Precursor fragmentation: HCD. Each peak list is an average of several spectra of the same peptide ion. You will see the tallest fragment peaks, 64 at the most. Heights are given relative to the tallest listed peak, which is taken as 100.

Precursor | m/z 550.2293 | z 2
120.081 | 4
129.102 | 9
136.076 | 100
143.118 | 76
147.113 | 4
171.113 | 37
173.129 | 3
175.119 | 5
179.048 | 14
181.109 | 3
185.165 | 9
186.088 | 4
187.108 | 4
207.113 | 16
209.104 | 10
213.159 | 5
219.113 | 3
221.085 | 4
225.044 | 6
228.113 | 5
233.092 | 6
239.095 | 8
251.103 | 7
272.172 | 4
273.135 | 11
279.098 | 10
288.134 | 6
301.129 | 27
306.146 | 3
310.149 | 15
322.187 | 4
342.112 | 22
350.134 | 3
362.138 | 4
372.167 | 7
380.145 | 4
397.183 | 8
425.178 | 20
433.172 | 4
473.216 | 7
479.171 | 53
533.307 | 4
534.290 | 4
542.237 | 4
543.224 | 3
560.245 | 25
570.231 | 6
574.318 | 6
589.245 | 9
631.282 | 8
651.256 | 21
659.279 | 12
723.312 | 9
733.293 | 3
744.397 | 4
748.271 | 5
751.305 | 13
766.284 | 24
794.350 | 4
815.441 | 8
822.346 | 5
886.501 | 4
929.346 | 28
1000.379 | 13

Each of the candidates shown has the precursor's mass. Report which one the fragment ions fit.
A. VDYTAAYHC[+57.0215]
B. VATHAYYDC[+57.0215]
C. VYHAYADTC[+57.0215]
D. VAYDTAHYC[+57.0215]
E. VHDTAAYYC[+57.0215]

Answer: D (VAYDTAHYC[+57.0215]).

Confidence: 0.99
Ions assigned: 136.08 (immonium Y) | 143.12 (a_2) | 171.11 (b_2) | 179.05 (y_1) | 181.11 (internal-AH-CO) | 209.10 (internal-AH) | 251.10 (internal-YD-CO) | 273.14 (internal-HY-CO) | 279.10 (internal-YD) | 301.13 (internal-HY) | 310.15 (internal-TAH) | 342.11 (y_2) | 350.13 (internal-AYD) | 362.14 (internal-YDT-H2O) | 372.17 (internal-AHY) | 380.15 (internal-YDT) | 425.18 (internal-DTAH) | 473.22 (internal-TAHY) | 479.17 (y_3) | 651.26 (y_5) | 748.27 (y_6-H2O) | 766.28 (y_6) | 929.35 (y_7) | 1000.38 (y_8)